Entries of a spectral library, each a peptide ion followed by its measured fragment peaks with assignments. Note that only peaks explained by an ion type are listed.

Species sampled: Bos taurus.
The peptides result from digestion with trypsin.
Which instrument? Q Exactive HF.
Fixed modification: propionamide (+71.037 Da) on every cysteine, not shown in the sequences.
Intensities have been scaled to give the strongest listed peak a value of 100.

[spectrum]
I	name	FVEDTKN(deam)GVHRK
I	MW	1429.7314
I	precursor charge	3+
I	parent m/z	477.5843
m/z intensidade atribuição
110.072 20 imm H
112.086 9 imm R-NH3
120.081 100 imm F
129.102 55 y1-H2O
130.087 8 y1-NH3
147.113 10 y1
219.149 85 a2
230.150 9 int TK
247.145 19 b2
420.251 8 y7++
470.772 19 y8++
528.278 9 y9++
583.799 27 y10-H2O++
592.806 51 y10++
596.367 22 y5
642.350 34 y11++
711.388 37 y6
Assignment confidence: 99%